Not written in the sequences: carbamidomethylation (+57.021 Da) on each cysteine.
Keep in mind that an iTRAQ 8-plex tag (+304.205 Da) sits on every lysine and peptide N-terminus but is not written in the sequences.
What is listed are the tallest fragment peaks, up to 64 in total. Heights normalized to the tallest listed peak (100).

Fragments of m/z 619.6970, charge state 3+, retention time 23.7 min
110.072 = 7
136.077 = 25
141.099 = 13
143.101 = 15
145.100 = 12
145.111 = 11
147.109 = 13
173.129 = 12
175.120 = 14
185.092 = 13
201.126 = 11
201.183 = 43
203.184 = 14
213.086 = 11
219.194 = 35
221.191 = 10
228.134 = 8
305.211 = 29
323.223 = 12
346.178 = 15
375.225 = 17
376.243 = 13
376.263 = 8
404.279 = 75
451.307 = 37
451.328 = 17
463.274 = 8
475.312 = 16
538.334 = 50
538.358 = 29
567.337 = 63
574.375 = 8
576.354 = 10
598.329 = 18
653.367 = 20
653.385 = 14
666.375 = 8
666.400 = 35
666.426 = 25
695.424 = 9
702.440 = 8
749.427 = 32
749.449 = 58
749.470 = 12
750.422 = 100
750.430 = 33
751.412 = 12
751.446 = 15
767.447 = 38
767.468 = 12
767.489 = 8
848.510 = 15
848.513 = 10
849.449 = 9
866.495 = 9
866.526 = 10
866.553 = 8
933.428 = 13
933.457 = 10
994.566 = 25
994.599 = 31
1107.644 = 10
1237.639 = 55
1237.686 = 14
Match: VYVTVQLPDSK
ID confidence: 0.99
Molecular formula: C71[13C]14H141N19[15N]2O24 | Calculated monoisotopic mass: 1856.0869 Da | Precursor error: -9.5 ppm | Matched intensity: 31% | Backbone bonds with an ion: 9 of 10 | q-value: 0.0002 | Observed mass: 1856.069 Da | Order taken from the database: S10-K11
Assignments: 538.36 -> y2; 653.39 -> y3; 750.43 -> y4; 404.28 -> b1; 567.34 -> b2; 666.40 -> b3; 767.47 -> b4; 866.53 -> b5; 994.60 -> b6; 749.45 -> b4-18; 848.51 -> b5-18; 136.08 -> Imm-Y; 305.21 -> tag ion

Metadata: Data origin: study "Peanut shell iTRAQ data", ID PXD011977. Source organism: Arachis hypogaea. Sample details: run type: fraction series; material: shell; extract: high-pH reversed-phase peptide fraction; itraq channels: mixed treatment conditions. The proteins were cleaved with trypsin. The spectra were recorded on TripleTOF 5600.